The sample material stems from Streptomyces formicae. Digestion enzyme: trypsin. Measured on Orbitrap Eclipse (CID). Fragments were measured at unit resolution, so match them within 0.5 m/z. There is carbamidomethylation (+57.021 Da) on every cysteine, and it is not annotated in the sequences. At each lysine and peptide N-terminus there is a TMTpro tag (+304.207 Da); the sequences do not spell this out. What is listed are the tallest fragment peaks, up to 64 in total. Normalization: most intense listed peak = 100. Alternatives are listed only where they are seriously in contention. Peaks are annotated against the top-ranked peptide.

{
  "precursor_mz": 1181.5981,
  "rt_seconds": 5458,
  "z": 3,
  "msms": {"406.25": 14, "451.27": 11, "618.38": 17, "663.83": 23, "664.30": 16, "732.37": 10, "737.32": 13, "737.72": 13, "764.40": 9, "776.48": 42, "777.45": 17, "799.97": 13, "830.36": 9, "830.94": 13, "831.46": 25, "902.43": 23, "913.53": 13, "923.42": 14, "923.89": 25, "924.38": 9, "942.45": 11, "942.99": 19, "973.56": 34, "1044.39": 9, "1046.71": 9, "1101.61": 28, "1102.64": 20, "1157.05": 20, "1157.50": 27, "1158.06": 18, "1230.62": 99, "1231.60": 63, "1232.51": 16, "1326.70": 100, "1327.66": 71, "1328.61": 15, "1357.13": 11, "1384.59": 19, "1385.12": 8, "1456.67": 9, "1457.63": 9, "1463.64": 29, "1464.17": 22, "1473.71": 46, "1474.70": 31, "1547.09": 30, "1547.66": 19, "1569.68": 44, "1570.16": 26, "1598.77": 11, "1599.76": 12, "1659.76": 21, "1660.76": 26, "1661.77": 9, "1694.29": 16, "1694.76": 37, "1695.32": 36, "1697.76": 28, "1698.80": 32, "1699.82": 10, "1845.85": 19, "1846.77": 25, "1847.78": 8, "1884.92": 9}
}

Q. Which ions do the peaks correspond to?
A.
- y1, 451.27
- y4, 776.48
- y5, 913.53
- y9, 1326.70
- y9++, 663.83
- y10, 1473.71
- y10++, 737.32
- y11, 1659.76
- y11++, 830.36
- y12, 1845.85
- y12++, 923.42
- y15++, 1044.39
- y17++, 1157.05
- y21++, 1357.13
- y24++, 1463.64
- y26++, 1569.68
- y26+++, 1046.71
- b1, 406.25
- b3, 618.38
- b5, 732.37
- b6, 831.46
- b7, 902.43
- b8, 973.56
- b9, 1101.61
- b10, 1230.62
- b12, 1456.67
- b13++, 764.40
- b14, 1598.77
- b14++, 799.97
- b15, 1697.76
- b16++, 942.45
- b23++, 1384.59
- b26++, 1547.09
- y4 isotope, 777.45
- b9 isotope, 1102.64
- b10 isotope, 1231.60
- b12 isotope, 1457.63
- y10 isotope, 1474.70
- b14 isotope, 1599.76
- y11 isotope, 1660.76
- b15 isotope, 1698.80
- y12 isotope, 1846.77

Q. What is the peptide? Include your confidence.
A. TPDGGVAAQEPEAAVWWFPSNDHPLDK [almost certain, 99%]

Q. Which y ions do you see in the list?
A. y1, y4, y5, y9, y10, y11, y12, y15, y17, y21, y24 and y26.